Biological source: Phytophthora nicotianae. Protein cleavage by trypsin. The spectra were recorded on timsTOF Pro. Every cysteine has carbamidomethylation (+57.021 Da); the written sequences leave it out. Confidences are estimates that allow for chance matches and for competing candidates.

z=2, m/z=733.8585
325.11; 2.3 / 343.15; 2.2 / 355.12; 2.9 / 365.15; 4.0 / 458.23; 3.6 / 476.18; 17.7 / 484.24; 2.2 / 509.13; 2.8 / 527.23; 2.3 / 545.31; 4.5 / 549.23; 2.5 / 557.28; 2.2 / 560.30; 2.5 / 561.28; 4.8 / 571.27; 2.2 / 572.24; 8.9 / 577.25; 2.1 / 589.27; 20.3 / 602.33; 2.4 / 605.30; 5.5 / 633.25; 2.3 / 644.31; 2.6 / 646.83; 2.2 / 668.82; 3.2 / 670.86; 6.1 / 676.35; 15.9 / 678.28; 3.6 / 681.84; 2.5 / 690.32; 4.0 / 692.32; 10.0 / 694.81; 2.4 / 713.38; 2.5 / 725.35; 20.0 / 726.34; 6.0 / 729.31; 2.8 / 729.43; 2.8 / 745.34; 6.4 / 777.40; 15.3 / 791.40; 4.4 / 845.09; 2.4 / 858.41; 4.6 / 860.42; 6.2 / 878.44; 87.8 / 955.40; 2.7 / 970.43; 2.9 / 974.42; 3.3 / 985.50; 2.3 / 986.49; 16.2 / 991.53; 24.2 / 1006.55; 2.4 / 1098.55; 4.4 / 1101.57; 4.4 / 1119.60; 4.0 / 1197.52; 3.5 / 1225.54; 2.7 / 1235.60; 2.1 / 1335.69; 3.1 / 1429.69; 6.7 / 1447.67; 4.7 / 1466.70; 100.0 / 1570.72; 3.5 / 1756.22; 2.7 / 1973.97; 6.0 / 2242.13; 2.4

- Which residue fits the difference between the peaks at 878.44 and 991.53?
  The distance between the peaks is 113.09, which fits the residue mass of leucine or isoleucine (L/I), 113.08.

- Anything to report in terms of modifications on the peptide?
  None.

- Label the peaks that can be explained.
  545.31: y5
676.35: y6
777.40: y7
878.44: y8
991.53: y9
560.30: y10++
476.18: b4
589.27: b5
690.32: b6
1101.57: y10-H2O
572.24: b5-NH3
561.28: a5
1466.70: precursor
458.23: int. TDQI

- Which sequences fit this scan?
  MTDQITTMEGAIR 99%

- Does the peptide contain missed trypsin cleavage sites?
  None were missed.

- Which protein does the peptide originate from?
  Uncharacterized protein (L914_05312, W2JF38), residues 1 to 13.

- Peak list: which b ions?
  b4, b5 and b6.

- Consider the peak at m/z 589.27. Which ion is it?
  Assignment for m/z 589.27: b5, i.e. the first 5 residues (MTDQI), charge 1+.